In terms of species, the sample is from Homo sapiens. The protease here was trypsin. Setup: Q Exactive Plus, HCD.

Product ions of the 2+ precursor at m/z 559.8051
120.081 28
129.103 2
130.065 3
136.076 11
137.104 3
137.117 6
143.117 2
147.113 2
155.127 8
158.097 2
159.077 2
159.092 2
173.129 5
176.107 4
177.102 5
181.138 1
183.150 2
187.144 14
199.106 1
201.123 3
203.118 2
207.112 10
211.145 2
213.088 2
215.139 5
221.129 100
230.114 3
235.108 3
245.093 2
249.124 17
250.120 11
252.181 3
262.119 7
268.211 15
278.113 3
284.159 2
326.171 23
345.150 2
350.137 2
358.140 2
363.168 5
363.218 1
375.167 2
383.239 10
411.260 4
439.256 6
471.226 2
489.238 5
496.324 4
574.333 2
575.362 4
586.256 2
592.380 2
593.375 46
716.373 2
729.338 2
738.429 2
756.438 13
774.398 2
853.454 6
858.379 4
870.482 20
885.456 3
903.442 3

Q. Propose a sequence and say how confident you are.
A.
  TFNYPLDLK[+8.0142] (prob. 99%)

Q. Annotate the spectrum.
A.
ion	m/z
imm F	120.081
imm Y	136.076
y(1)-H2O	137.117
y(1)	155.127
PL-CO internal	183.150
PL internal	211.145
a(2)	221.129
b(2)	249.124
NY-CO internal	250.120
FN internal	262.119
y(2)	268.211
NY internal	278.113
PLD internal	326.171
b(3)	363.168
NYP internal	375.167
y(3)	383.239
PLDL internal	439.256
YPLD internal	489.238
y(4)	496.324
y(5)-H2O	575.362
y(5)	593.375
y(6)-H2O	738.429
y(6)	756.438
y(7)-NH3	853.454
y(7)	870.482

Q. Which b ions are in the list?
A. b2 and b3.

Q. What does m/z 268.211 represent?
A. Ion: y(2). m/z: 268.211. Corresponds to the last 2 residues (LK), charge 1+.

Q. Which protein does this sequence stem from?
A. Zinc finger protein 791 (ZNF791, Q3KP31), residues 392 to 400.